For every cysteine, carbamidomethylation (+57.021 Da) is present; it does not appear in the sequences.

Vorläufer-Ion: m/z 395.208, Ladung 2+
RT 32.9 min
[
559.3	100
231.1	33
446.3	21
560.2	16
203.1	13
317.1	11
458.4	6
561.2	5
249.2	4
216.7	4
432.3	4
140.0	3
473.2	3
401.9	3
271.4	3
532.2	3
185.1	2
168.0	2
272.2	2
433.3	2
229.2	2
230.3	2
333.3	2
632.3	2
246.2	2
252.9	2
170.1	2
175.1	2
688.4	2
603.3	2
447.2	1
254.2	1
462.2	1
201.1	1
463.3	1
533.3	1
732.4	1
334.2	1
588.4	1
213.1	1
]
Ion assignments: 175.1 is y(1) | 317.1 is y(3) | 446.3 is y(4) | 559.3 is y(5) | 231.1 is b(2) | 473.2 is b(4) | 229.2 is y(2)-NH3 | 203.1 is a(2) | 447.2 is y(4) iso1 | 560.2 is y(5) iso1
Candidate: TELEAAR [secure]
Molecular formula: C32H56N10O13; Theoretical neutral mass: 788.4028 Da; Share of listed intensity explained: 75%; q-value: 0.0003; Observed mass: 788.401 Da; Order not shown by the fragments: T1-E2

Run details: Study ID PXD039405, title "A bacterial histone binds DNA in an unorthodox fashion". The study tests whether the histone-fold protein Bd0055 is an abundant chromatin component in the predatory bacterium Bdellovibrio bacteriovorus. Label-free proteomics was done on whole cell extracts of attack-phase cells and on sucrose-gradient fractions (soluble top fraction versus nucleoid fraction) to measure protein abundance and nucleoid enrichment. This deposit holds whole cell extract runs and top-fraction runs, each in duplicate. Experimental condition: organism: Bdellovibrio bacteriovorus; material: cells; extract: sucrose gradient top fraction (soluble cytosolic proteins); method: LTQ Orbitrap Velos, CID, 120 min stepped gradient. The protein sample was treated with trypsin for digestion. Note that fragmentation was by CID. MS2 resolution: low (0.5 m/z tolerance).